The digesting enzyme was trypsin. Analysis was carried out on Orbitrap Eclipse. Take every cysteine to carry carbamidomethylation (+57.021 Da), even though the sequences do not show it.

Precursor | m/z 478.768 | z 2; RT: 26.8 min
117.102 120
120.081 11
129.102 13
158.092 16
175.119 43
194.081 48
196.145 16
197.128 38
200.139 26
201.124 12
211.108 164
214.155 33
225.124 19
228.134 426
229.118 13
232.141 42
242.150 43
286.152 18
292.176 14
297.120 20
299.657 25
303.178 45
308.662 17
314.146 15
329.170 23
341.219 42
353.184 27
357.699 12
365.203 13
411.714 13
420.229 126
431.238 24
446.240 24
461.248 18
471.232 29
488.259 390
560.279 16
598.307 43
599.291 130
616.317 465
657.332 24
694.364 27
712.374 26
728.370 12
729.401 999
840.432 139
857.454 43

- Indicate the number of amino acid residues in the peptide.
  Length: 9 residues.

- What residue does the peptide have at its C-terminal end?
  R, arginine.

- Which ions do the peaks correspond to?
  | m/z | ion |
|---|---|
| 729.401 | y7 |
| 616.317 | y6 |
| 228.134 | b2 |
| 488.259 | y5 |
| 211.108 | b2-NH3 |
| 840.432 | y8-NH3 |
| 599.291 | y6-NH3 |
| 303.178 | y3 |
| 857.454 | y8 |
| 242.150 | internal QI |
| 175.119 | y1 |
| 232.141 | y2 |
| 341.219 | b3 |
| 214.155 | internal QI-CO |
| 471.232 | y5-NH3 |
| 712.374 | y7-NH3 |
| 200.139 | a2 |
| 431.238 | y4 |
| 286.152 | y3-NH3 |
| 308.662 | y6²⁺ |
| 158.092 | y1-NH3 |
| 314.146 | internal QGQ |
| 365.203 | y7²⁺ |

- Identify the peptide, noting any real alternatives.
  1. VQIQGQAGR - very strong, 99%

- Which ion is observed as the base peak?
  At m/z 729.401: y7, corresponding to the last 7 residues (IQGQAGR), charge 1+.